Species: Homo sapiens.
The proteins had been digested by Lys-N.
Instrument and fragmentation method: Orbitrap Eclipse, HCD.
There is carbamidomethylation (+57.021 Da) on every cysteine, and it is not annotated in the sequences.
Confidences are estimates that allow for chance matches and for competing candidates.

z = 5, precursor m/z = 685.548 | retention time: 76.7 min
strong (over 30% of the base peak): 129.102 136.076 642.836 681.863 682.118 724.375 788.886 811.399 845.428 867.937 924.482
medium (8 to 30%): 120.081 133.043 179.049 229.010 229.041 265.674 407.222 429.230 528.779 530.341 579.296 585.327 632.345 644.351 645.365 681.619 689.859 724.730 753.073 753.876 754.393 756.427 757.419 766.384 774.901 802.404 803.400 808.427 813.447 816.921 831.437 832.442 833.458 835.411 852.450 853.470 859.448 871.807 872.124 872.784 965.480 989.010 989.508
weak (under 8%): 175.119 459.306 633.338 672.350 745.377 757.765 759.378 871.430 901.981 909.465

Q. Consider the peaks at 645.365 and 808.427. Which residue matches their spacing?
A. A residue mass of 163.063, that of tyrosine (Y), matches the observed gap of 163.062.

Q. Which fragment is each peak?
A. 175.119 y1, 459.306 y4, 530.341 y5, 265.674 y5^2+, 645.365 y6, 808.427 y7, 632.345 y11^2+, 689.859 y12^2+, 753.876 y13^2+, 811.399 y14^2+, 867.937 y15^2+, 924.482 y16^2+, 989.010 y17^2+, 813.447 b7, 407.222 b7^2+, 528.779 b10^2+, 585.327 b11^2+, 642.836 b12^2+, 724.375 b13^2+, 788.886 b14^2+, 845.428 b15^2+, 901.981 b16^2+, 872.784 b23^3+, 965.480 b25^3+, 745.377 y13-NH3^2+, 802.404 y14-H2O^2+, 852.450 b8-H2O, 136.076 Y immonium, 989.508 y17^2+ isotope

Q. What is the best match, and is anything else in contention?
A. KGRRAEDGSVIDYELIDQDARDLYDAGVKR
Match confidence: 99%

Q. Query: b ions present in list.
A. b7, b10, b11, b12, b13, b14, b15, b16, b23 and b25.

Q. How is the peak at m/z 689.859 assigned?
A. The peak at m/z 689.859 is the ion y12^2+, which here means the last 12 residues (DARDLYDAGVKR), charge 2+.